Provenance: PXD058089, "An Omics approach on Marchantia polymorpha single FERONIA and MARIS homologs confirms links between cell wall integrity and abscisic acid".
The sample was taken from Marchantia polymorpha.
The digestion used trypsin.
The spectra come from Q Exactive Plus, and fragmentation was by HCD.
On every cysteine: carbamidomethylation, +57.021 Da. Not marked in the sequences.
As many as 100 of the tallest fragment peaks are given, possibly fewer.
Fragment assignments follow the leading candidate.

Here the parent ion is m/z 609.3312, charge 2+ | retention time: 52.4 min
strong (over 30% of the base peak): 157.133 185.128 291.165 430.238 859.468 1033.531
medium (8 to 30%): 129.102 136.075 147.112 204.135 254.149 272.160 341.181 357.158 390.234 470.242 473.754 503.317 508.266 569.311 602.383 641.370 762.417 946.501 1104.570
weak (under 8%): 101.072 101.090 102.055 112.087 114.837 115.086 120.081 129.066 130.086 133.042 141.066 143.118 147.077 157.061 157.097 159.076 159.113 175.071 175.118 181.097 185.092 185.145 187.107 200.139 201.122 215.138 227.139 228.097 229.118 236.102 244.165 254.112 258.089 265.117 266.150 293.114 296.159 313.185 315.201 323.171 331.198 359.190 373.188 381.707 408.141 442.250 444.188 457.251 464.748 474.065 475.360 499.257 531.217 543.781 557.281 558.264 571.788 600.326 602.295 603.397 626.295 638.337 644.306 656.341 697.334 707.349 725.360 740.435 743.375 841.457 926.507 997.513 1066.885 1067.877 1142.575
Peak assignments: 147.112 y1+ +K; 204.135 y2+ +G; 291.165 y3+ +S; 390.234 y4+ +V; 503.317 y5+ +L; 602.383 y6+ +V; 762.417 y7+ +C; 381.707 y7++; 859.468 y8+ +P; 430.238 y8++; 946.501 y9+ +S; 473.754 y9++; 1033.531 y10+ +S; 1104.570 y11+ +A; 185.128 b2+ +LA; 272.160 b3+ +S; 359.190 b4+ +S; 129.102 y1-H2O+; 130.086 y1-NH3+; 187.107 y2-NH3+; 841.457 y8-H2O+; 464.748 y9-H2O++; 508.266 y10-H2O++; 543.781 y11-H2O++; 254.149 b3-H2O+; 341.181 b4-H2O+; 697.334 b7-H2O+; 157.133 a2+; 244.165 a3+; 331.198 a4+; 600.326 precursor-H2O++; 141.066 AS-H2O internal; 147.077 SS-CO internal; 157.061 SS-H2O internal; 157.097 SP-CO internal; 159.076 AS internal; 175.071 SS internal; 185.092 SP internal; 258.089 PC internal; 357.158 PCV internal; 373.188 CVL internal; 444.188 SPCV internal; 470.242 PCVL internal; 569.311 PCVLV internal; 656.341 PCVLVS internal; 133.042 imm. C(cam)
Best match: LASSPCVLVSGK (0.99)
Molecular formula: C52H92N14O17S
Theoretical neutral mass: 1216.6486 Da
Precursor mass error: -0.6 ppm
Matched intensity: 81%
Bond coverage: 11 of 11
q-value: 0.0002
Neutral mass: 1216.648 Da